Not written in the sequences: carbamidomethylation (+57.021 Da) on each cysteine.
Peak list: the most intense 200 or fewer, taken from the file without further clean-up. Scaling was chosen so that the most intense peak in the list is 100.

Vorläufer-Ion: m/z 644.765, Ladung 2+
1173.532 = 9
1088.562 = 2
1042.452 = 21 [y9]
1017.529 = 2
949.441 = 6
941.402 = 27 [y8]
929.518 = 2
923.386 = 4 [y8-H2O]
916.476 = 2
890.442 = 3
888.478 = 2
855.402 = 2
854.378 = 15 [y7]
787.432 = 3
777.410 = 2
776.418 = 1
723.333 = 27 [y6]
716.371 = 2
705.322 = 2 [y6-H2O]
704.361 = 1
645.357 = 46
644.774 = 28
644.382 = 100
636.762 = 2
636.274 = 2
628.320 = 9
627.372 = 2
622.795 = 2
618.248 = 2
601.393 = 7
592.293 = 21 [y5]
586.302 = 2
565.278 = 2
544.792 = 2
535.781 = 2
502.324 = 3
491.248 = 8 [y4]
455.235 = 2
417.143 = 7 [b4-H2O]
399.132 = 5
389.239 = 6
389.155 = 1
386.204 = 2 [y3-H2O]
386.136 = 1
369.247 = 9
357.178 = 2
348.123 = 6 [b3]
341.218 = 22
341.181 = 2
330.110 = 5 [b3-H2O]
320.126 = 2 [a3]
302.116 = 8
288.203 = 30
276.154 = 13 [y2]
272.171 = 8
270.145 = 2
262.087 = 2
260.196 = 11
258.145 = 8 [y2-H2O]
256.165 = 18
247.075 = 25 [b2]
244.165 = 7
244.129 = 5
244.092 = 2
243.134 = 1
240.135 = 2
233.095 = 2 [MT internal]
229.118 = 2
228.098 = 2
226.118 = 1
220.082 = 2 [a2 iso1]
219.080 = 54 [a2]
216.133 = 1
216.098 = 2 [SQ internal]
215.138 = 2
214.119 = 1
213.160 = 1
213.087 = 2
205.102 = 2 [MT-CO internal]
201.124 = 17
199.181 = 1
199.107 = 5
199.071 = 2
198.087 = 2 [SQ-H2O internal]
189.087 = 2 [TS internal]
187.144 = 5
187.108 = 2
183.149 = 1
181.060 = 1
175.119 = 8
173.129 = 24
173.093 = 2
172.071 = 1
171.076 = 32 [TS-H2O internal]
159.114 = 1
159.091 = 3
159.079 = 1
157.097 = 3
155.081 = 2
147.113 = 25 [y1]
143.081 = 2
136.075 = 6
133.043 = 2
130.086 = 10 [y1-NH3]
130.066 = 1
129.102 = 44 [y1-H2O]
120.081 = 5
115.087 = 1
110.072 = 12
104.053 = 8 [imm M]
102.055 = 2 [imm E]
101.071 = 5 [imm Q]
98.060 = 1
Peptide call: DMTSMMTSQEK, 99%
Modified residues: none; Formula: C49H85N13O21S3; Calculated mass: 1287.5145 Da; Bonds covered: 8 of 10; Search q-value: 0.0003; Protein match: Luc7-like protein 3 (NEMVEDRAFT_v1g137810, A7SYE8); Location: 170-180; Species: Nematostella vectensis; Precursor neutral mass: 1287.515 Da

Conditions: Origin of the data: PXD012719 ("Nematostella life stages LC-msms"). Sample origin: Nematostella vectensis. Proteins were cut into peptides with trypsin. The spectra were recorded on Q Exactive. Multiply charged fragments may be listed at their singly charged m/z, since the data were charge-deconvoluted.